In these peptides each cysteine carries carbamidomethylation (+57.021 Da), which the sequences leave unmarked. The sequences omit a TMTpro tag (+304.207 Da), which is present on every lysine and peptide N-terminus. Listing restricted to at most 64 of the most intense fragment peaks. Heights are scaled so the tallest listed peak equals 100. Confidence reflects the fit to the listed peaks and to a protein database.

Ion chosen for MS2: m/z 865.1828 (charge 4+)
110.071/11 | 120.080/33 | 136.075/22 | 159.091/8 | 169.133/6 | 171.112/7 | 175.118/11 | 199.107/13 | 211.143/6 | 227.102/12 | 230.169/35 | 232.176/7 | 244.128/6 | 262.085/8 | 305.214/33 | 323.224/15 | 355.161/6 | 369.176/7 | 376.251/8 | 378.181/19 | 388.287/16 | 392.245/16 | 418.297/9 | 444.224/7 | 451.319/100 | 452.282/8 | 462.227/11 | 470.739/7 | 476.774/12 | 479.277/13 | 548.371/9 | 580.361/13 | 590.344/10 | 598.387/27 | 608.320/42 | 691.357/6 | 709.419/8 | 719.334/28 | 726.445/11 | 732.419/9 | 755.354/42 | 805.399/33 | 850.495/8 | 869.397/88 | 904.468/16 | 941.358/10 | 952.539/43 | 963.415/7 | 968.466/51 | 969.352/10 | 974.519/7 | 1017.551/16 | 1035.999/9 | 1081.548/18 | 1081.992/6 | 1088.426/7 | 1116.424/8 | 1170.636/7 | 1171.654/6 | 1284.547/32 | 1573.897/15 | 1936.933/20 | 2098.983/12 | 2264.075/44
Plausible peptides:
1. SSEM[Oxidation]NVLIPTEGGDFNEFPVPEQFK with a sodium ion in place of a proton (+21.982 Da) (unlocalised) | probable
Protein's organism: Mus musculus | Neutral mass: 3456.702 Da
What each peak is: 451.319 [y1], 598.387 [y2], 726.445 [y3], 952.539 [y5], 476.774 [y5^2], 1936.933 [y14], 2264.075 [y17], 392.245 [b1], 479.277 [b2], 608.320 [b3], 755.354 [b4], 869.397 [b5], 968.466 [b6], 1081.548 [b7], 709.419 [y3-NH3], 691.357 [b4-CH4SO], 805.399 [b5-CH4SO], 904.468 [b6-CH4SO], 1017.551 [b7-CH4SO], 2098.983 [b17-CH4SO], 171.112 [int. PT-CO], 199.107 [int. PT], 211.143 [int. IP], 227.102 [int. PE], 262.085 [int. M[Oxidation]N], 355.161 [int. PEQ], 120.080 [Imm-F], 305.214 [intact tag]

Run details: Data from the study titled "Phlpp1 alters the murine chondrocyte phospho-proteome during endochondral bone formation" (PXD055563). Source species: Mus musculus. Recorded for this sample: material: chondrocytes; extract: total protein (unenriched); fraction: 09. The proteins had been digested by trypsin. Spectrometer: Orbitrap Fusion Lumos.